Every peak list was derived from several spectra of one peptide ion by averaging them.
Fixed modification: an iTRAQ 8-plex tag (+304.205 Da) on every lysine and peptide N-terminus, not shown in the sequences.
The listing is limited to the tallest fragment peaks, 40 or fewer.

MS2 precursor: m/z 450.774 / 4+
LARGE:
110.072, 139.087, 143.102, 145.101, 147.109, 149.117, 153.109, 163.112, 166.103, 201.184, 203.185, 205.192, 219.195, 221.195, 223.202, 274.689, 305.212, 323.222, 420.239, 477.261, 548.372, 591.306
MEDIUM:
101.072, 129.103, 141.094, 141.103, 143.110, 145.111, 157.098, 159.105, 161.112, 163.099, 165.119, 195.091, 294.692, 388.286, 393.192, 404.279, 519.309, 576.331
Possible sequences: {"N[Deamidated]GNQTKPK": 0.99}
Modified residues: deamidation on N1
Formula: C57[13C]21H134N21[15N]3O23
Theoretical neutral mass: 1799.0669 Da
Bonds covered: 4 of 7
Fragment assignments:
immonium Q 101.072
y2++ 274.689
cleaved tag 305.212
b1 420.239
b2 477.261
y2 548.372
b3 591.306

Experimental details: organism=Escherichia coli. Fragmentation = HCD.